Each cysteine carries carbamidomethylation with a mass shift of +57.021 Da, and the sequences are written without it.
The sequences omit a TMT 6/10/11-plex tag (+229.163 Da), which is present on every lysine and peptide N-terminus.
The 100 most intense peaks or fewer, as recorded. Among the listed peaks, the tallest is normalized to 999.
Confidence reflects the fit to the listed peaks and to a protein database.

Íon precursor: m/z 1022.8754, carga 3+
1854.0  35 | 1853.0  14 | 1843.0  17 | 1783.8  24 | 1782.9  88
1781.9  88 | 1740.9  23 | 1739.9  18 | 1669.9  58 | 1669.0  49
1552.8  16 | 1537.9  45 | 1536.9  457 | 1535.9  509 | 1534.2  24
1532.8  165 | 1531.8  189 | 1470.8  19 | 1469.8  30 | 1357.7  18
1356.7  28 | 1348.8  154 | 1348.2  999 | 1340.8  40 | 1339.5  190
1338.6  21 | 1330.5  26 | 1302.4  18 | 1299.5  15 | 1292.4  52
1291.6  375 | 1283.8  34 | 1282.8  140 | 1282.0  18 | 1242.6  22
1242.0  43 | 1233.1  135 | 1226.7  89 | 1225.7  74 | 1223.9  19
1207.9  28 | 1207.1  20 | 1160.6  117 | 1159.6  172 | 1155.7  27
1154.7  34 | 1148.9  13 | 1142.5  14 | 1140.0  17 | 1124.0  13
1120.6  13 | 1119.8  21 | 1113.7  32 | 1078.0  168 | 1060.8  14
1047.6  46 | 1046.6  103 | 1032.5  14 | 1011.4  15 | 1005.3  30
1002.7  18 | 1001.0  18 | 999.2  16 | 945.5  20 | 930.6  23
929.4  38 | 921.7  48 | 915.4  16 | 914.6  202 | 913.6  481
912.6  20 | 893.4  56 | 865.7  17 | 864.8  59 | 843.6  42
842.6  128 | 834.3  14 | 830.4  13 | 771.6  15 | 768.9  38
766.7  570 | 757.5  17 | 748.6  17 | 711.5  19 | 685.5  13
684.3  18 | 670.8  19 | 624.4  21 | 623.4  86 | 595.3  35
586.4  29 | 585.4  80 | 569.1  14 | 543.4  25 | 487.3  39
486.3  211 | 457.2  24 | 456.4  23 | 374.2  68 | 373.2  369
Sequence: LISPAMAPGSAGGPVPGGNSSSSSSVVIPTR, 99%
Modified residues: only the fixed ones
Elemental formula: C128[13C]4H221N36[15N]O44S
Mass error: +0.8 ppm
Matched intensity: 67%
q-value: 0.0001
Protein's organism: Homo sapiens
Peak identities: y(3) 373.2 | y(4) 486.3 | y(5) 585.4 | y(9) 945.5 | y(11) 1119.8 | y(16) 1531.8 | y(16) 2+ 766.7 | y(20) 2+ 921.7 | y(24) 2+ 1078.0 | b(2) 456.4 | b(3) 543.4 | b(5) 711.5 | b(6) 842.6 | b(7) 913.6 | b(10) 1154.7 | b(11) 1225.7 | b(12) 1282.8 | b(15) 1535.9 | b(27) 2+ 1291.6 | b(28) 2+ 1348.2 | y(20)-H2O 2+ 912.6 | y(3) 13C 374.2 | y(4) 13C 487.3 | y(5) 13C 586.4 | b(6) 13C 843.6 | b(7) 13C 914.6 | y(11) 13C 1120.6 | b(10) 13C 1155.7 | b(12) 13C 1283.8 | y(16) 13C 1532.8 | b(15) 13C 1536.9

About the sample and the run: Origin (species): Homo sapiens. The enzyme used for digestion was trypsin. Acquisition: CID on Orbitrap Fusion Lumos. Expect fragment mass errors of up to 0.5 m/z.